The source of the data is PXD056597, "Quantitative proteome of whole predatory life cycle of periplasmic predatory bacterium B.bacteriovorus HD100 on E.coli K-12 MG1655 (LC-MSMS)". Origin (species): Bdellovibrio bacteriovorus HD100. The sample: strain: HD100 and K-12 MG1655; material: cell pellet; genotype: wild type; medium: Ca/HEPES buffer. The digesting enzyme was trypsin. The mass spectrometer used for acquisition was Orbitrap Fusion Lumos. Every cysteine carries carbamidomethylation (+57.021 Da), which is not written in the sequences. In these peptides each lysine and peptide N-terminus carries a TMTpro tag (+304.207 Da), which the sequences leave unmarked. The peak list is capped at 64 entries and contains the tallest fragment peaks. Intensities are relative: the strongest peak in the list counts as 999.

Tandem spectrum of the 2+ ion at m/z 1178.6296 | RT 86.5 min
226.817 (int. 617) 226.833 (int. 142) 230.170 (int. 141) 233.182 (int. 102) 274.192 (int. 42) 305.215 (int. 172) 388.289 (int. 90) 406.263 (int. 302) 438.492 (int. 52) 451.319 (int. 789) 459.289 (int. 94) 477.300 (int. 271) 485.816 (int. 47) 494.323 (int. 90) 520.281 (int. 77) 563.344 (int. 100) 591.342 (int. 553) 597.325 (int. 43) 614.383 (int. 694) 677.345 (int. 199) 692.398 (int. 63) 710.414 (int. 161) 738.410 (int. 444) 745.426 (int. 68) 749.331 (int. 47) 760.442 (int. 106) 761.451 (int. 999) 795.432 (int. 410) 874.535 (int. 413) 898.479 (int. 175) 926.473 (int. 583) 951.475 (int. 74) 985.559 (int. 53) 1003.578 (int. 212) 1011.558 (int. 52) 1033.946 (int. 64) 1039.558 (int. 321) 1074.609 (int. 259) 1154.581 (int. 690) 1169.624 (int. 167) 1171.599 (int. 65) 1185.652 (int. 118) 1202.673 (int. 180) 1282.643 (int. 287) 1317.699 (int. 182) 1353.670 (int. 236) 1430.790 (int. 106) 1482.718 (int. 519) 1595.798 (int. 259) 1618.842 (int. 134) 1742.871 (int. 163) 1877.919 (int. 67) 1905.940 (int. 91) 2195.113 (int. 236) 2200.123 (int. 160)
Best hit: TANFGMLDQAEIFYK, confident, 99%
PTMs: only the fixed ones | Elemental formula: C96[13C]14H168N20[15N]4O30S | Precursor mass error: +0.7 ppm | Bonds covered: 14 of 14 | From protein: Porin (Bd0425, Q6MQN6) | Position in protein: 95-109 | Taxon: Bdellovibrio bacteriovorus | Residues the ladder does not order: none
Labelled peaks:
- tag ion, 305.215
- b1, 406.263
- y1, 451.319
- b2-H2O, 459.289
- b2, 477.300
- a3, 563.344
- b3, 591.342
- y2, 614.383
- a4, 710.414
- b4, 738.410
- y3, 761.451
- b5, 795.432
- y4, 874.535
- a6, 898.479
- b6, 926.473
- y5-H2O, 985.559
- y5, 1003.578
- a7, 1011.558
- b7, 1039.558
- y6, 1074.609
- b8, 1154.581
- p-H2O²⁺, 1169.624
- y7-NH3, 1185.652
- y7, 1202.673
- b9, 1282.643
- y8, 1317.699
- b10, 1353.670
- y9, 1430.790
- b11, 1482.718
- b12, 1595.798
- y11, 1618.842
- b13, 1742.871
- b14, 1905.940